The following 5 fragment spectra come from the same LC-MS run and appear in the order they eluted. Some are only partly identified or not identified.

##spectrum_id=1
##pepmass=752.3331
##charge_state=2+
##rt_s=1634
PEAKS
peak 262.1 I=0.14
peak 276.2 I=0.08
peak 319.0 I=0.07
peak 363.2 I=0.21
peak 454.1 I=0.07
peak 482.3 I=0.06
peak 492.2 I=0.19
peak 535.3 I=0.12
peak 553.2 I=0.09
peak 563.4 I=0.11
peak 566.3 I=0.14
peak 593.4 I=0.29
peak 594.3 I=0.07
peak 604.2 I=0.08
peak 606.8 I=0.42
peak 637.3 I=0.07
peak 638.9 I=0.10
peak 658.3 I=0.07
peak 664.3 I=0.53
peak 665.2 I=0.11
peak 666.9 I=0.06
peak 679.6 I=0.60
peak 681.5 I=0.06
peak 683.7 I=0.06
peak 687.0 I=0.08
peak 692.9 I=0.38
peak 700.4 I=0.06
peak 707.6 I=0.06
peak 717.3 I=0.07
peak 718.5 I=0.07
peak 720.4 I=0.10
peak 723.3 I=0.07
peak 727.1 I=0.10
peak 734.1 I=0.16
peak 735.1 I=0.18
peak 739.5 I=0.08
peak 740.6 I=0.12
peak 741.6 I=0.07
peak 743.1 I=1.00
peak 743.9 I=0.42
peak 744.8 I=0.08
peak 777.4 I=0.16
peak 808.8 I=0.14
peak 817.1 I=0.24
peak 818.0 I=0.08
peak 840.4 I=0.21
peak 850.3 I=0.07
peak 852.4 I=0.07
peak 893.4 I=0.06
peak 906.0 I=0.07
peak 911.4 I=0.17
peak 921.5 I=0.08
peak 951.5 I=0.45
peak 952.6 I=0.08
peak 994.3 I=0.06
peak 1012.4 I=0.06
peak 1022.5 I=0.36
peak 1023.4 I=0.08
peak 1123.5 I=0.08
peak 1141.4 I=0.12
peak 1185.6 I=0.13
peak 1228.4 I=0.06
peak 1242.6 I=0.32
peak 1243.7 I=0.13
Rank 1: SC[+71.0371]GYAC[+71.0371]IATESRT
P(correct): 90%
Other candidates: none in contention
Protein match: Isthmin-1 (Ism1, A2ATD1); Organism: Mus musculus; Precursor neutral mass: 1502.652 Da
Assignments:
262.1,b2
276.2,y2
319.0,b3
363.2,y3
454.1,a4
482.3,b4
492.2,y4
535.3,b5-H2O
553.2,b5
593.4,y5
594.3,y5 isotope
664.3,y6
665.2,y6 isotope
692.9,b12^2
743.1,prec-H2O^2
777.4,y7
840.4,b7
893.4,b8-H2O
911.4,b8
951.5,y8
952.6,y8 isotope
994.3,b9-H2O
1012.4,b9
1022.5,y9
1023.4,y9 isotope
1123.5,b10-H2O
1141.4,b10
1185.6,y10
1228.4,b11
1242.6,y11
1243.7,y11 isotope

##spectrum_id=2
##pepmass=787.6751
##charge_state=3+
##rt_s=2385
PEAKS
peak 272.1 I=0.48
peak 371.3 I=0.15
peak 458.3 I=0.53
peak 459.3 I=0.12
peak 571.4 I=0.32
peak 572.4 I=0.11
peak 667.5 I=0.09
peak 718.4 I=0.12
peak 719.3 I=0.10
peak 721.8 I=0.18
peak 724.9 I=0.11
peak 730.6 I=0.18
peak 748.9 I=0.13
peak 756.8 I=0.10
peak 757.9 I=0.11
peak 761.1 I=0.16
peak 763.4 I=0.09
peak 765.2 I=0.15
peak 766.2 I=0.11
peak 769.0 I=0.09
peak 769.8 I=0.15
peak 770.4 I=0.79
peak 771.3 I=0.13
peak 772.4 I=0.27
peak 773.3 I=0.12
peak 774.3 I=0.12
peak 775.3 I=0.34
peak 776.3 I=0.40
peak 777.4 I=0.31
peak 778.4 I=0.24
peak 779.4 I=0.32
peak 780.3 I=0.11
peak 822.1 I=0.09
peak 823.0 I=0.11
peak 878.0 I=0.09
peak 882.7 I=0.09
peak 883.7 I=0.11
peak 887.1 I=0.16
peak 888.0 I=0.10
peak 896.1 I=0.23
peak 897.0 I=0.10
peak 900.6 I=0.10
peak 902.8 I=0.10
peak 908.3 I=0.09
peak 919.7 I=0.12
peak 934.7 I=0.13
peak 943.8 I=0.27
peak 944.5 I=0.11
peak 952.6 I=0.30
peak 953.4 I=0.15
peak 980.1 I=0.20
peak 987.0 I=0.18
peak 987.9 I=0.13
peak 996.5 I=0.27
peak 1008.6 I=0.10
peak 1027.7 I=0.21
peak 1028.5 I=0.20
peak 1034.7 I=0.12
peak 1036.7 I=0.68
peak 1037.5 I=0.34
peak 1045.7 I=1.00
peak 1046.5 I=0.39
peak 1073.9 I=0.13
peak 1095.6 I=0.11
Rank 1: GDQDDKYDSTSDDSNFLSVPR
P(correct): 90%
Other candidates: none in contention
Precursor mass error: -0.2 ppm; Bond coverage: 10 of 20; Protein match: Isthmin-1 (Ism1, A2ATD1); Organism: Mus musculus; Precursor neutral mass: 2360.003 Da; Cleavage: one end was not made by the enzyme
Assignments:
272.1,y2
371.3,y3
458.3,y4
459.3,y4 isotope
571.4,y5
572.4,y5 isotope
718.4,y6
721.8,b13^2
730.6,y19^3
765.2,b14^2
770.4,y14^2
896.1,b16^2
952.6,b17^2
1034.7,y9
1045.7,b19^2

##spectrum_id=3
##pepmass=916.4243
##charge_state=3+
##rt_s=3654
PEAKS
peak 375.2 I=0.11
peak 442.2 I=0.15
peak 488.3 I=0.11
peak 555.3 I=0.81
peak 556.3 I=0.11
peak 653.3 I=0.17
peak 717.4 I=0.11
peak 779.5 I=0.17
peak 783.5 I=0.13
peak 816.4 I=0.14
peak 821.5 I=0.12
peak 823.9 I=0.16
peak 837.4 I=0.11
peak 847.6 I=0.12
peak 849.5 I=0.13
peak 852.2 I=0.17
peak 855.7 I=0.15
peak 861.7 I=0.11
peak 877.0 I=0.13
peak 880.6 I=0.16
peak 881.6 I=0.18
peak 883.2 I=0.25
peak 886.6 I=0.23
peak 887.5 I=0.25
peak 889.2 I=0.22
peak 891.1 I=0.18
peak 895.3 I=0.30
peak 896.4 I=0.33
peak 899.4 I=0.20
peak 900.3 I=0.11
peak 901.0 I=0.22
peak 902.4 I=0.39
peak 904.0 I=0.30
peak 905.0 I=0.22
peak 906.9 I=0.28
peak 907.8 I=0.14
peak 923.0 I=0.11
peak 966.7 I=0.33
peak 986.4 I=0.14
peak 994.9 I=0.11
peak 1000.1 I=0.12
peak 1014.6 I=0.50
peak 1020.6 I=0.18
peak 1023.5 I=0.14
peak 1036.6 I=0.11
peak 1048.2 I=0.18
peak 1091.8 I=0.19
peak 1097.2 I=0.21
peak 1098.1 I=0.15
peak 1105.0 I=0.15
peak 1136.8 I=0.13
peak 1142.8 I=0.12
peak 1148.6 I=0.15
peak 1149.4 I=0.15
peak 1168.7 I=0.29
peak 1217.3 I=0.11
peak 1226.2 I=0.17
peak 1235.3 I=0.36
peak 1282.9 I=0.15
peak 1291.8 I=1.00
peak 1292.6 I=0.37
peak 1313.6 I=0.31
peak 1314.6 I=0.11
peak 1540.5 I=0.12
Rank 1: VINDLPSC[+71.0371]PC[+71.0371]SYPTEVAYSTADIF
P(correct): 90%
Other candidates: none in contention
Protein match: Isthmin-1 (Ism1, A2ATD1); Organism: Mus musculus; Precursor neutral mass: 2746.251 Da
Assignments:
442.2,b4
555.3,b5
556.3,b5 isotope
653.3,y6
816.4,y7
881.6,b15^2
887.5,y8
895.3,b8-H2O
896.4,b8-NH3
966.7,b17^2
986.4,y9
1048.2,b18^2
1091.8,b19^2
1168.7,b21-H2O^2
1226.2,b22-H2O^2
1235.3,b22^2
1291.8,b23^2
1313.6,y12
1314.6,y12 isotope

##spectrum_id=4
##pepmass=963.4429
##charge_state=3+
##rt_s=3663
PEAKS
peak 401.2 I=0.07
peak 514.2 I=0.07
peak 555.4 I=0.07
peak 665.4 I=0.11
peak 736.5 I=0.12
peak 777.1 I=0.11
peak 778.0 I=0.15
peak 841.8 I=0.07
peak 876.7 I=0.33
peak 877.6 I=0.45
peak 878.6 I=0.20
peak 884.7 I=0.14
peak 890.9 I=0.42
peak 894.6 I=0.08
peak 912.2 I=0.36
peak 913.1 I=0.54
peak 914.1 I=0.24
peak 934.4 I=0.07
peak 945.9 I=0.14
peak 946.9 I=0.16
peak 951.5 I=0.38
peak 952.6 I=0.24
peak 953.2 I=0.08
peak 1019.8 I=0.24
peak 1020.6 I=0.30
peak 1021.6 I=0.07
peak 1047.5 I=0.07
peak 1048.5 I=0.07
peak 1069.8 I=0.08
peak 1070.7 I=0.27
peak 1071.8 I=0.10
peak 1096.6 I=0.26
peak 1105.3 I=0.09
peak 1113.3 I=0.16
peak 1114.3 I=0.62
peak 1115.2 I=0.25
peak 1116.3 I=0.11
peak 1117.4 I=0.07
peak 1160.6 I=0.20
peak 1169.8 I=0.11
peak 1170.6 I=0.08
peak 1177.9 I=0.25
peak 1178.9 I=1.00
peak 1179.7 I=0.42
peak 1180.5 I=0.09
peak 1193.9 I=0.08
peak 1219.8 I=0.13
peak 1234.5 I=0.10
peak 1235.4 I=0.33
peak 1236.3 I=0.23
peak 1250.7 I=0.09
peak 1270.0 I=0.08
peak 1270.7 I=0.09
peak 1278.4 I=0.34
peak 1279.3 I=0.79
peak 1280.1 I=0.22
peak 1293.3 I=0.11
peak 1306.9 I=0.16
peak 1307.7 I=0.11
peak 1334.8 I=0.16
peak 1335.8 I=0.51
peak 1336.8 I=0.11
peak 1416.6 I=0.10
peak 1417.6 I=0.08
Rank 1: SMLSLESTTLAAQHC[+71.0371]C[+71.0371]YGDNM[+15.9949]QLIT
P(correct): 80%
Other candidates: none in contention
Precursor neutral mass: 2887.307 Da
Assignments:
401.2,b4-H2O
514.2,b5-H2O
877.6,y14^2
913.1,y15^2
1020.6,y17^2
1070.7,y9 or y18^2
1114.3,y19^2
1178.9,y20^2
1235.4,y21^2
1279.3,y22^2
1335.8,y23^2

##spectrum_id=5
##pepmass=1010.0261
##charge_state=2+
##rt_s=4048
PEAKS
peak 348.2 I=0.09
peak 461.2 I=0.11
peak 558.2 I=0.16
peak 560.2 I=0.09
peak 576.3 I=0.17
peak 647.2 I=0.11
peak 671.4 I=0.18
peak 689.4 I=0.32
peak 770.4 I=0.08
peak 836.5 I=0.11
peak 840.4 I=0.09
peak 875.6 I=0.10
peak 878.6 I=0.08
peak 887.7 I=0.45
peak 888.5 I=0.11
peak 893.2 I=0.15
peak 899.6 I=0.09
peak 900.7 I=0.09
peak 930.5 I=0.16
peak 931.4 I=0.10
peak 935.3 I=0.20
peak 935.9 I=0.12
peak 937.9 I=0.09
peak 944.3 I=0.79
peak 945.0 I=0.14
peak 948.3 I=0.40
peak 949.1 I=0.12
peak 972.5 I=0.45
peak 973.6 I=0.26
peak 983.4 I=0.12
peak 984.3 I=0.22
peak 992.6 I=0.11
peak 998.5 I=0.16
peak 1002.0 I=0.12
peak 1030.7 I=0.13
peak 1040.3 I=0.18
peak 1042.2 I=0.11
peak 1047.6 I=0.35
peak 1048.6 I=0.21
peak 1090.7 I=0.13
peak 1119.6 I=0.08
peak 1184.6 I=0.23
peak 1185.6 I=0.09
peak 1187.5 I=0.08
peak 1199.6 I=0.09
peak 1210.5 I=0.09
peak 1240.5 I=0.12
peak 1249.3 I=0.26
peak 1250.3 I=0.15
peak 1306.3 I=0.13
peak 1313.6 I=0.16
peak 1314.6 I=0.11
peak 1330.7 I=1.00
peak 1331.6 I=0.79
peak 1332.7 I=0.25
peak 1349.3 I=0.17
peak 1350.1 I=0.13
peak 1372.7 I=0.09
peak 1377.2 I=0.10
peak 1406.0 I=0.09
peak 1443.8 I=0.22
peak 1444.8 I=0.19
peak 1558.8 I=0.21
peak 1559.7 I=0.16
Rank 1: SFLLDLPNFPDLSKADIN
P(correct): 99%
Other candidates: none in contention
Precursor mass error: +0.8 ppm; Bond coverage: 12 of 17; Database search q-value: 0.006; Protein match: Isthmin-1 (Ism1, A2ATD1); Organism: Mus musculus; Precursor neutral mass: 2018.038 Da; Cleavage: one end was not made by the enzyme
Assignments:
348.2,b3
461.2,b4
558.2,b5-H2O
560.2,y5
576.3,b5
671.4,b6-H2O
689.4,b6
836.5,y15^2
875.6,y8
887.7,b16^2
893.2,y16^2
944.3,b17^2
972.5,y9
973.6,y9 isotope
1047.6,b9
1048.6,b9 isotope
1119.6,y10
1313.6,y12-NH3
1314.6,y12-NH3 isotope
1330.7,y12
1331.6,y12 isotope
1372.7,b12
1443.8,y13
1444.8,y13 isotope
1558.8,y14
1559.7,y14 isotope

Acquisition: Biological source: Mus musculus. Recombinant His-tagged mouse ISM1 protein, purified; LC-MS on an Agilent 6220 time-of-flight instrument. Recorded for this sample: material: purified recombinant protein (ISM1-His); genotype: recombinant His-tagged Ism1; method: LC-MS, 6220 time-of-flight. The protease used was trypsin. The data were collected using CID fragmentation. Low-resolution MS/MS; allow 0.5 m/z on fragment masses.